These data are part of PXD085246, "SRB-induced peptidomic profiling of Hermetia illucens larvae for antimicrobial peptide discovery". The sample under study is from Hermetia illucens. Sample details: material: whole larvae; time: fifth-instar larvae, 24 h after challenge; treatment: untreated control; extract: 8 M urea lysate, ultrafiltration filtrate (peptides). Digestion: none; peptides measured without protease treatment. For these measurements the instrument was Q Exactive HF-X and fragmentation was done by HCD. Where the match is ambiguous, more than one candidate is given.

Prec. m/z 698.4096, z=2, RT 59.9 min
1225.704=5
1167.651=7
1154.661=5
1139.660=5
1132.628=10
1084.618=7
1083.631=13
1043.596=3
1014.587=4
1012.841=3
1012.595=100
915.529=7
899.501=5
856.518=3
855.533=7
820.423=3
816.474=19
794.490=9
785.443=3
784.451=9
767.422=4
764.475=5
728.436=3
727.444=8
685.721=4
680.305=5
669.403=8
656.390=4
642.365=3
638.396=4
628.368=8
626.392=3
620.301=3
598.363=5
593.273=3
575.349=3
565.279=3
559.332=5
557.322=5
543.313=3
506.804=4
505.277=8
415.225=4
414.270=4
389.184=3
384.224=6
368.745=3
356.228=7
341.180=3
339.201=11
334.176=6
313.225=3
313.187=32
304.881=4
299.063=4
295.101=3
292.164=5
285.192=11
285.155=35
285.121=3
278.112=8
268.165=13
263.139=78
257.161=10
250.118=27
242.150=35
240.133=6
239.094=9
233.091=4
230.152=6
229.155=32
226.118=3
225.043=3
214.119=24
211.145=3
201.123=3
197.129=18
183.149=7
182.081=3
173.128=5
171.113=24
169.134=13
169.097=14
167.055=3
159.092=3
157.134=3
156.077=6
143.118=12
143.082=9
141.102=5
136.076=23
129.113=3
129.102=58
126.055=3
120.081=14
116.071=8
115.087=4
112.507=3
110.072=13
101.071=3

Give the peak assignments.
y10+ 1012.595
b3+ 242.150
int(AAAA) 285.155
b4+ 313.187
y2+ 229.155
int(AAA) 214.119
b2+ 171.113
y8+ 816.474
immonium F 120.081
y11+ 1083.631
int(APV) 268.165
a2+ 143.118
int(AAPV) 339.201
a4+ 285.192
y7+ 669.403
a5+ 356.228
b5+ 384.224
int(AAP) 240.133
y12+ 1154.661
y6+ 598.363
y13+ 1225.704
y10++ 506.804
immonium R 129.113
y2-H2O+ 211.145

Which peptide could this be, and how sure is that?
VAAAAPVFAARAAPI
Posterior probability: 99%
Not ruled out: none found

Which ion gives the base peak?
m/z 1012.595: y10+, the last 10 residues (PVFAARAAPI), charge 1+.